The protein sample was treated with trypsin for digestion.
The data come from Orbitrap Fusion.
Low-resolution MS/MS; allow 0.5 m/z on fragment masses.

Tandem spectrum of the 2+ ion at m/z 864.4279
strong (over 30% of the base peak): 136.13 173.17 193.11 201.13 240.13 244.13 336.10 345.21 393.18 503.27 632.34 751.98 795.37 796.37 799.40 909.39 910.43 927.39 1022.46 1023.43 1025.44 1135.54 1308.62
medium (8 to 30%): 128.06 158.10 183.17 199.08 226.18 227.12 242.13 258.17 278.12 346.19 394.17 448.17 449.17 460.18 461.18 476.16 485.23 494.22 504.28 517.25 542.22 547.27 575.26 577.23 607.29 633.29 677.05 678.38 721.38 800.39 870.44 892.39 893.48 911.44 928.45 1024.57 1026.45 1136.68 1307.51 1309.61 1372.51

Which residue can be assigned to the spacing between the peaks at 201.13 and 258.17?
Gap: 57.04 | Match: glycine (G) | Residue mass: 57.02

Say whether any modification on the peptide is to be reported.
The answer is no.

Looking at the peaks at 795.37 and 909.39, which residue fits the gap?
Observed 114.02, residue mass 114.04, matched to asparagine (N).

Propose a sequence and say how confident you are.
VTGYGDLLNYESATPK, near certain

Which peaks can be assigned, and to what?
244.13 = y2, 345.21 = y3, 503.27 = y5, 632.34 = y6, 795.37 = y7, 909.39 = y8, 1022.46 = y9, 1135.54 = y10, 1307.51 = y12, 201.13 = b2, 258.17 = b3, 226.18 = y2-18, 485.23 = y5-18, 892.39 = y8-17, 183.17 = b2-18, 240.13 = b3-18, 460.18 = b5-18, 575.26 = b6-18, 173.17 = a2, 393.18 = a4, 678.38 = a7, 136.13 = immonium Y, 504.28 = y5 13C, 633.29 = y6 13C, 796.37 = y7 13C, 910.43 = y8 13C

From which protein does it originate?
Phosphonate ABC transporter, periplasmic phosphonate-binding protein (Tery_4993, Q10V17), residues 269 to 284.

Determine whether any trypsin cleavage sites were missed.
No, none.